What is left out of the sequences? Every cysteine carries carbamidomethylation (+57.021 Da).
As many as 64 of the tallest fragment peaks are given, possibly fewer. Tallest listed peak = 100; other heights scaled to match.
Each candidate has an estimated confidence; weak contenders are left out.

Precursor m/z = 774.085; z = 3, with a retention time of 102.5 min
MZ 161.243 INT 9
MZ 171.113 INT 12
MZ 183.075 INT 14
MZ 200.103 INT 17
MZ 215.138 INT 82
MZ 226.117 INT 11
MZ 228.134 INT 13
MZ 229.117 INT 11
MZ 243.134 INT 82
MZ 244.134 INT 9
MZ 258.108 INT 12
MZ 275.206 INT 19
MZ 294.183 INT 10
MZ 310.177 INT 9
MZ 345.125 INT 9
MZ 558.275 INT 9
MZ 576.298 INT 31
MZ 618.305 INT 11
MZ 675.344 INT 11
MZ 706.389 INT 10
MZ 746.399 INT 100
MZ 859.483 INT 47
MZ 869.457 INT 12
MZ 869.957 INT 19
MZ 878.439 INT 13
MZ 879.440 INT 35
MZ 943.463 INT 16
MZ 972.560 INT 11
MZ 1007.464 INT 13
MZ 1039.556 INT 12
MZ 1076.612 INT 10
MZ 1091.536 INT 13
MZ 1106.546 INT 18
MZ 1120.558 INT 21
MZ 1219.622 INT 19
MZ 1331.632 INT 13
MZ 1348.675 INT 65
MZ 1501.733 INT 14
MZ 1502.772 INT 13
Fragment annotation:
275.206 → y2 +KK
576.298 → y5 +GED
746.399 → y7 +GL
859.483 → y8 +L
972.560 → y9 +I
869.457 → y16(2+)
1039.556 → y20(2+)
243.134 → b2 +IE
1120.558 → b11
1219.622 → b12 +V
1348.675 → b13 +E
558.275 → y5-H2O
215.138 → a2
171.113 → int. LG
228.134 → int. AGV
229.117 → int. EV
258.108 → int. EAG
869.957 → y16(2+)+i
Candidate: IEAGVIHVGDEVEILGLGEDKK
Confidence: 90%
Other possibilities: none close
Formula: C102H170N26O35
Matched intensity: 67%
Bond coverage: 9 of 21
Precursor neutral mass: 2319.233 Da

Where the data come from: Experimental condition: organism: human gut metagenome; material: feces. Protease: trypsin. Mass spectrometer: Q Exactive HF.